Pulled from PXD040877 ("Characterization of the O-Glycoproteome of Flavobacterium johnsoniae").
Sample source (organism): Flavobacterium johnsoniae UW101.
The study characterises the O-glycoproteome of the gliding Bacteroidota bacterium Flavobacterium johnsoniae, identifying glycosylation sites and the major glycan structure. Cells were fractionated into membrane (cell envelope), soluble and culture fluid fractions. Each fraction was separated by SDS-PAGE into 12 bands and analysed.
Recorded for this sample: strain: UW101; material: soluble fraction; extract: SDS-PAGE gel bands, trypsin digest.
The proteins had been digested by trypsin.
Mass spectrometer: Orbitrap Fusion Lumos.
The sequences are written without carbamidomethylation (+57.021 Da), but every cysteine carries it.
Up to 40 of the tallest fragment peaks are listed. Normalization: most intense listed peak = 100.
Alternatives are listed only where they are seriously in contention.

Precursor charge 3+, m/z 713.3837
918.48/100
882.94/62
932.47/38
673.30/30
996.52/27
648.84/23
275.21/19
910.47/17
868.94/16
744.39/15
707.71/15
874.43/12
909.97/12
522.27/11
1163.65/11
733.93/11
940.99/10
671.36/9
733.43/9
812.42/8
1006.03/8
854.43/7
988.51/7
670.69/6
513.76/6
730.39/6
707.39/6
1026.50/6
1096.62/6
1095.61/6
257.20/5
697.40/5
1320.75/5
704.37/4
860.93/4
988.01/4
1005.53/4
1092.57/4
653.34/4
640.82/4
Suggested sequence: RYTHDTIRPLSFYGGVKK (prob. 90%)
Modifications: none
Molecular formula: C98H152N28O26
Precursor error: -6.5 ppm
Intensity explained: 54%
Cleavages seen: 7 of 17
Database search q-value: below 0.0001
Organism: Flavobacterium johnsoniae
Order not shown by the fragments: R1-D5, T6-R8, P9-F12, Y13-G14
Annotated peaks: 882.94 b15 2+, 932.47 b16 2+, 673.30 b5, 996.52 b17 2+, 275.21 y2, 744.39 b12 2+, 707.71 parent-NH3 3+, 874.43 b15-NH3 2+, 522.27 b8 2+, 733.93 y13 2+ M+1, 733.43 y13 2+, 854.43 b14 2+, 988.51 b17-NH3 2+ M+1, 513.76 b8-NH3 2+, 707.39 parent-H2O 3+, 1026.50 b8-NH3, 1096.62 y10 M+1, 1095.61 y10, 257.20 y2-H2O, 988.01 b17-NH3 2+